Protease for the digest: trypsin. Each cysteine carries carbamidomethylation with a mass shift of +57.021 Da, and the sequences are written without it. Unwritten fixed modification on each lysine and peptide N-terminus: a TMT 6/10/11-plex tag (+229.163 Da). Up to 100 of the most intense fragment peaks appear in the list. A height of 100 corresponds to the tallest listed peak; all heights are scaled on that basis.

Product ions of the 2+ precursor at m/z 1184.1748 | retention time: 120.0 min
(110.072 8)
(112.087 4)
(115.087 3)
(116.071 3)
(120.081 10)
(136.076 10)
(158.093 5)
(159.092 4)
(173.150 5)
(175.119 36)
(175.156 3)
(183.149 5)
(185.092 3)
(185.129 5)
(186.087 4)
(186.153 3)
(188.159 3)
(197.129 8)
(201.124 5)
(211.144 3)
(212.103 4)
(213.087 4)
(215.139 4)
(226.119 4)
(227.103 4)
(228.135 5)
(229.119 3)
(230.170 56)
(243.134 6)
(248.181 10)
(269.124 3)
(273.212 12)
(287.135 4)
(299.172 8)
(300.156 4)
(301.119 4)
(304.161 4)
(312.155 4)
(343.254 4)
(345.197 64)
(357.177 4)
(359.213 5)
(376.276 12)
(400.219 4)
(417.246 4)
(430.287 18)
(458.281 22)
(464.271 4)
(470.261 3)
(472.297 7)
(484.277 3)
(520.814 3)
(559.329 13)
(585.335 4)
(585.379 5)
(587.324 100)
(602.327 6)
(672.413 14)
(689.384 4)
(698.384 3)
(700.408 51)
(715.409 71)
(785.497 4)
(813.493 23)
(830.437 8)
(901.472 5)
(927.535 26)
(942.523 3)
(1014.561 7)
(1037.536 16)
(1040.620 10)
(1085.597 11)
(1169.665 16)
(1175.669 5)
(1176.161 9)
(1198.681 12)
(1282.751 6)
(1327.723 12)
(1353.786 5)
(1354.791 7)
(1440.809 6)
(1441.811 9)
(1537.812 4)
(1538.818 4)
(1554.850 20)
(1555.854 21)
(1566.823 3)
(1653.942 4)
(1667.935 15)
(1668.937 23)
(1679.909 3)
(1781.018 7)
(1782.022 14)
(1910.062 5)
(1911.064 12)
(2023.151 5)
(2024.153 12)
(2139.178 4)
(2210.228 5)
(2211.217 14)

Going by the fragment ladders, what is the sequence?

The precursor has m/z 1184.1748 and charge 2+, which gives a neutral mass of 2366.335 Da.

Reading the y ions from the C-terminus, with water plus a proton (19.018) as the start:
y1 175.119: +156.101 = R
y2 304.161: +129.042 = E
y3 417.246: +113.085 = L/I
y5 602.327: +185.081 = maybe A + N, or G + Q; order not shown
y6 715.409: +113.082 = L/I
y7 830.437: +115.028 = D
y8 901.472: +71.035 = A
y9 1014.561: +113.089 = L/I
y10 1085.597: +71.036 = A
y11 1198.681: +113.084 = L/I
y12 1327.723: +129.042 = E
y13 1440.809: +113.086 = L/I
y14 1554.850: +114.041 = N
y15 1667.935: +113.085 = L/I
y16 1781.018: +113.083 = L/I
y17 1910.062: +129.044 = E
y18 2023.151: +113.089 = L/I
Taking the last y ion from MH+ leaves 344.19 = D with the terminal +229.16

b ladder from the N-terminus, baseline proton = 1.007:
b1 345.197: +344.190 = D with the terminal +229.16
b2 458.281: +113.084 = L/I
b3 587.324: +129.043 = E
b4 700.408: +113.084 = L/I
b5 813.493: +113.085 = L/I
b6 927.535: +114.042 = N
b7 1040.620: +113.085 = L/I
b8 1169.665: +129.045 = E
b9 1282.751: +113.086 = L/I
b10 1353.786: +71.035 = A

What the steps support is DLELLNLELALADL(185.081 Da)LER; they leave the rest open. L is written for L/I.

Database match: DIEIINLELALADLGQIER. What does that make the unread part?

GQ accounts for the 185.081 gap (calc. 185.080).
Peptide mass: 2366.326 Da (calculated).

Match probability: 99%
Matched peaks:
- 587.324: b3
- 715.409: y6
- 345.197: b1
- 230.170: cleaved tag
- 700.408: b4
- 175.119: y1
- 927.535: b6
- 813.493: b5
- 1668.937: y15 iso1
- 458.281: b2
- 1555.854: y14 iso1
- 1554.850: y14
- 430.287: a2
- 1169.665: b8
- 1667.935: y15
- 1782.022: y16 iso1
- 672.413: a4
- 559.329: a3
- 1198.681: y11
- 2024.153: y18 iso1
- 1327.723: y12
- 1085.597: y10
- 1040.620: b7
- 1441.811: y13 iso1
- 1176.161: precursor-17^2 iso1
- 299.172: int(LGQ)
- 830.437: y7
- 1781.018: y16
- 1014.561: y9
- 1354.791: b10 iso1
- 243.134: int(IE)
- 1440.809: y13
- 602.327: y5
- 1282.751: b9
- 185.129: int(LA)
- 228.135: int(IN)
- 1175.669: precursor-17^2
- 901.472: y8
- 158.093: y1-17
- 201.124: int(DL-28)
- 2023.151: y18
- 1910.062: y17
- 1353.786: b10
- 357.177: int(NLE)
- 186.087: int(GQ)
- 215.139: int(IE-28)
- 300.156: int(LAD)
- 785.497: a5
- 417.246: y3
- 1538.818: y14-17 iso1
- 400.219: y3-17
- 112.087: imm R-17
- 1537.812: y14-17
- 287.135: y2-17
- 304.161: y2
- 229.119: int(DL)
- 470.261: int(EIIN)
- 698.384: y6-17